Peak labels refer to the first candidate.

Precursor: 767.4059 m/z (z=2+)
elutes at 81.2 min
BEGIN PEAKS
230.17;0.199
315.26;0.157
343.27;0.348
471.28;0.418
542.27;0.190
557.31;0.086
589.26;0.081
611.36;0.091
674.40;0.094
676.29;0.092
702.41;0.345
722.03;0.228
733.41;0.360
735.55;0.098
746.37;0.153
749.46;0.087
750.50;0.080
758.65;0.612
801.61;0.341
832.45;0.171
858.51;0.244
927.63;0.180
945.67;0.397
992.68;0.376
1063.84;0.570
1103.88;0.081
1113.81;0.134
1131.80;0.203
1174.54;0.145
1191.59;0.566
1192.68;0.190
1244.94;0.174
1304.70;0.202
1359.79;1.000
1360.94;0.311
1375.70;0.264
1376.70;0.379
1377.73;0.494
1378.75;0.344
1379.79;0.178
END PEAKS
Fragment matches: 589.26: y_4 | 676.29: y_5 +S | 733.41: y_6 +G | 832.45: y_7 +V | 992.68: y_8 +C[Carbamidomethyl] | 1063.84: y_9 +A | 1191.59: y_10 +Q | 343.27: b_1 +[TMT6plex]-L | 471.28: b_2 +Q | 542.27: b_3 +A | 702.41: b_4 +C[Carbamidomethyl] | 801.61: b_5 +V | 858.51: b_6 +G | 945.67: b_7 +S | 1131.80: b_8 +W | 1244.94: b_9 +L | 1359.79: b_10 +D | 1174.54: y_10-NH3 | 927.63: b_7-H2O | 1113.81: b_8-H2O | 315.26: a_1 | 674.40: a_4 | 758.65: p-H2O^2 | 1192.68: y_10+i | 1360.94: b_10+i
Call: [TMT6plex]-LQAC[Carbamidomethyl]VGSWLDR
Match probability: 99%
Elemental formula: C64[13C]4H109N18[15N]O19S
Monoisotopic mass: 1532.7972 Da
Intensity explained: 72%
Bonds covered: 10 of 10
Specificity: one end was not made by the enzyme

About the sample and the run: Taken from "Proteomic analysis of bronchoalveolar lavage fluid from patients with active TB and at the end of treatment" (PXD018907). Sample origin: Homo sapiens. BALF supernatant filtered, concentrated, albumin/IgG depleted, acetone precipitated, FASP trypsin digestion, TMT 10-plex labelling, pooled, C18 StageTip high-pH fractionation (10 fractions); nanoLC C18, Orbitrap Fusion Lumos, positive DDA SPS-MS3. Recorded for this sample: material: bronchoalveolar lavage fluid supernatant; mixed groups: active TB pretreatment and end of treatment in one TMT set; extract: albumin and IgG depleted, C18 StageTip fractionated peptides; fraction: fraction 6. Proteolysis: trypsin. Instrument: Orbitrap Fusion Lumos (fragmentation by CID). Expect fragment mass errors of up to 0.5 m/z.